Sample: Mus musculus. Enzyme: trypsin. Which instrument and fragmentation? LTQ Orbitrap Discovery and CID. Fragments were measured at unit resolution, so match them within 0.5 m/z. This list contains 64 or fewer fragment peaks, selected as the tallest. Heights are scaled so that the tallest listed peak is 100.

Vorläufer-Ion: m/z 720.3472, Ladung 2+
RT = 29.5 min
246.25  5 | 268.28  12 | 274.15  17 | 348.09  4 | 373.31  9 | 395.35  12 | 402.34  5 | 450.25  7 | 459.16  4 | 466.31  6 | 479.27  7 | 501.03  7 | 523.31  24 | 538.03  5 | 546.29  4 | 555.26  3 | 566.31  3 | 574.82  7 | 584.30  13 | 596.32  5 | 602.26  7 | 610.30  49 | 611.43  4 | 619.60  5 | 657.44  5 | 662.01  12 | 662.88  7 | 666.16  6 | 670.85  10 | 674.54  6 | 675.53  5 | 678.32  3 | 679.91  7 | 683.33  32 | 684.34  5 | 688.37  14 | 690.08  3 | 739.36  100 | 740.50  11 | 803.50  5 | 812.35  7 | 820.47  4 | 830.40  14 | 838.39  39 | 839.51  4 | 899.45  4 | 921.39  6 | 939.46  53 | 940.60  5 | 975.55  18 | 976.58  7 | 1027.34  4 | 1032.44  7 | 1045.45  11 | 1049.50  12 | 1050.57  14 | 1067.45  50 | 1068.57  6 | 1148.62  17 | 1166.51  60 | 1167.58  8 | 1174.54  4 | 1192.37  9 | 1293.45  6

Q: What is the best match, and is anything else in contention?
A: VC[+71.0371]VQTVESGAM[+15.9949]TK
Posterior probability: 0.90

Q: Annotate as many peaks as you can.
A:
395.35: y3 +M[+15.9949]TK
466.31: y4 +A
523.31: y5 +G
610.30: y6 +S
739.36: y7 +E
838.39: y8 +V
939.46: y9 +T
1067.45: y10 +Q
1166.51: y11 +V
670.85: y12++ +C[+71.0371]
274.15: b2 +VC[+71.0371]
373.31: b3 +V
602.26: b5 +QT
830.40: b7 +VE
1045.45: b10 +SGA
1293.45: b12 +M[+15.9949]T
820.47: y8-H2O
921.39: y9-H2O
1049.50: y10-H2O
1050.57: y10-NH3
1148.62: y11-H2O
662.01: y12-H2O++
584.30: b5-H2O
683.33: b6-H2O
812.35: b7-H2O
899.45: b8-H2O
1174.54: b11-H2O
246.25: a2
611.43: y6 isotope
740.50: y7 isotope
839.51: y8 isotope
940.60: y9 isotope
1068.57: y10 isotope
1167.58: y11 isotope

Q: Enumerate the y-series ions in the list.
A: y3, y4, y5, y6, y7, y8, y9, y10, y11 and y12.

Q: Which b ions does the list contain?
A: b2, b3, b5, b7, b10 and b12.